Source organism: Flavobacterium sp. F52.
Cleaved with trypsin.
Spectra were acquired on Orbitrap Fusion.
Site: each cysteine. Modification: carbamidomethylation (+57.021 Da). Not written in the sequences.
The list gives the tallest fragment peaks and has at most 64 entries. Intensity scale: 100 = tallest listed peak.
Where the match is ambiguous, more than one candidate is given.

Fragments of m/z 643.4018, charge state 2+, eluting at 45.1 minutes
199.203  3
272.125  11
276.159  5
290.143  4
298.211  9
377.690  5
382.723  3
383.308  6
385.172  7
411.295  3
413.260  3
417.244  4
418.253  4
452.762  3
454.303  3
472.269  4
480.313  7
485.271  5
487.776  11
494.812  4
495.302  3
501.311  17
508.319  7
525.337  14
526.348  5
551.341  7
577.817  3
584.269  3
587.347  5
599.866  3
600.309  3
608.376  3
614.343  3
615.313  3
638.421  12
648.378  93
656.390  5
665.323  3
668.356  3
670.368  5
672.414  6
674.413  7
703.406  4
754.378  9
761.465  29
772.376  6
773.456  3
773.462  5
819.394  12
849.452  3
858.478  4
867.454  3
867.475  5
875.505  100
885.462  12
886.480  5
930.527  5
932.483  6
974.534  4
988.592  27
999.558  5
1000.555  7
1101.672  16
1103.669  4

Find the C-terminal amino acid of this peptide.
R, that is, arginine.

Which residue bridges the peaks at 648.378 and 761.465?
That is a gap of 113.087, so it matches leucine or isoleucine (L/I) (residue mass 113.084).

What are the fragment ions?
298.211 b3, 411.295 b4, 454.303 internal-ILIN, 501.311 y5, 525.337 b5, 551.341 y10^2, 638.421 b6, 648.378 y6, 761.465 y7, 858.478 y8-NH3, 875.505 y8, 988.592 y9, 1101.672 y10

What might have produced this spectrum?
1) AILINIFGGIVR 99%